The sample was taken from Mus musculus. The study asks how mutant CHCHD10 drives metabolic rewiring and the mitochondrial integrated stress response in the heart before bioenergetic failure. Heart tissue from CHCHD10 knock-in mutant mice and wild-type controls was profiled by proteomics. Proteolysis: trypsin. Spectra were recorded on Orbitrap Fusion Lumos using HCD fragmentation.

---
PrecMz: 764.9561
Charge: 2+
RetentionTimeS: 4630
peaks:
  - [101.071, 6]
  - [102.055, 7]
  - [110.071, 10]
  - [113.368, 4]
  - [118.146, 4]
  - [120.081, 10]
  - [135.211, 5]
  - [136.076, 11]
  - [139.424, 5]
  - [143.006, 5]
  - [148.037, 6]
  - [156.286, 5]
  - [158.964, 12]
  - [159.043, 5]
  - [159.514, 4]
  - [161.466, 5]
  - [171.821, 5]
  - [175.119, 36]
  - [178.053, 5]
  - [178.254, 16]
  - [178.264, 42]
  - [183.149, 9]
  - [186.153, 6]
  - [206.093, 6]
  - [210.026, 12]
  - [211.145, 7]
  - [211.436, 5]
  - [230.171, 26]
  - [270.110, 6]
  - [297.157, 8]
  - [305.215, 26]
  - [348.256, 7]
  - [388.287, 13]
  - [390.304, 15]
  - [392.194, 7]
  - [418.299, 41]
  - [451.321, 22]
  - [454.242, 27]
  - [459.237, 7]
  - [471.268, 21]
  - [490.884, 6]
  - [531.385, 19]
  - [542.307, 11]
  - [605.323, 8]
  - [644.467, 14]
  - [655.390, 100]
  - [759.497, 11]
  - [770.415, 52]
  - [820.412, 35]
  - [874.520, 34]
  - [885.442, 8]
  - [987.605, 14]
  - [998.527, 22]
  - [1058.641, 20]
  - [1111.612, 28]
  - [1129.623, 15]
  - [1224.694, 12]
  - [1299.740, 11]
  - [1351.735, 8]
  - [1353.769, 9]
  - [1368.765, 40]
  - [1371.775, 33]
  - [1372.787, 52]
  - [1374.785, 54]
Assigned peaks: y1 +R = 175.12; y4 +PAQ = 471.27; y5 +A = 542.31; y6 +L = 655.39; y7 +D = 770.42; y8 +D = 885.44; y9 +L = 998.53; y10 +L = 1111.61; b1 +(tmtpro)-L = 418.30; b2 +L = 531.39; b3 +L = 644.47; b4 +D = 759.50; b5 +D = 874.52; b6 +L = 987.61; b7 +A = 1058.64; y4-NH3 = 454.24; a1 = 390.30; int(PAQ) = 297.16; imm(Q) = 101.07; tag ion = 305.22
ID: (tmtpro)-LLLDDLAPAQR (very strong, 99%)
Modifications: a TMTpro tag on the N-terminus | Chemical formula: C62[13C]7H118N16[15N]2O20 | Monoisotopic mass: 1527.8945 Da | Error: +2.0 ppm | Explained intensity: 47% | Cleavages seen: 8 of 10 | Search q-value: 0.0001 | Source protein: rRNA methyltransferase 1, mitochondrial (Mrm1, Q99J25) | Location: 36-46 | Measured neutral mass: 1527.898 Da | Residues whose order the peaks leave open: P8-Q10